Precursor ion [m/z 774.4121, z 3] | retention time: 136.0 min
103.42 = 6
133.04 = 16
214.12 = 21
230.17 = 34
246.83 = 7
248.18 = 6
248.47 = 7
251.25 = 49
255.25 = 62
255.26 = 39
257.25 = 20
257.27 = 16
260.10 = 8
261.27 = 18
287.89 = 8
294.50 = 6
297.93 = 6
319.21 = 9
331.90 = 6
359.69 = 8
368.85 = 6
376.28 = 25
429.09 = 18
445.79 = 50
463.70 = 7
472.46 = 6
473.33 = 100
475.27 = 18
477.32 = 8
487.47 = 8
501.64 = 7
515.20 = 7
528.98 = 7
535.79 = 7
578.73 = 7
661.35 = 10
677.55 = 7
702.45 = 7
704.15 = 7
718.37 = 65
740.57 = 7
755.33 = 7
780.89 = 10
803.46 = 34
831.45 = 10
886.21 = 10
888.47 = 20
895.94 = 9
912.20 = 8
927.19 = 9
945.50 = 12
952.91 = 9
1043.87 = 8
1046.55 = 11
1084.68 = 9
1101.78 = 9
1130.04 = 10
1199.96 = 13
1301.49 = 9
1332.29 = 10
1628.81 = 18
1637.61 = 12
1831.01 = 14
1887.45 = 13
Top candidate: [TMT6plex]-GTSWGLGGTC[Carbamidomethyl]VNVGC[Carbamidomethyl]IPK[TMT6plex]
Estimated confidence: 99%
Other possibilities: n/a
Elemental formula: C95[13C]8H167N25[15N]2O29S2
Monoisotopic mass: 2320.2074 Da
Share of listed intensity explained: 35%
Backbone bonds with an ion: 10 of 17
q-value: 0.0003
Order not shown by the fragments: G1-S3, C10-V13, G14-I16
Assignments:
376.28  y1
473.33  y2
803.46  y5
475.27  b3
661.35  b4
718.37  b5
831.45  b6
888.47  b7
945.50  b8
1046.55  b9
133.04  immonium C(cam)
230.17  intact tag

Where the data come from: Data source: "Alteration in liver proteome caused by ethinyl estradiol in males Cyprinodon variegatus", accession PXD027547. Sample origin: Cyprinodon variegatus. Experimental condition: run type: fraction series; material: liver; sex: male; TMT mix: 5 ethinyl estradiol 100 ng/L pools and 5 solvent control (DMSO) pools; time: 7 days exposure. Protein cleavage by trypsin. Acquisition was done on LTQ Orbitrap Elite.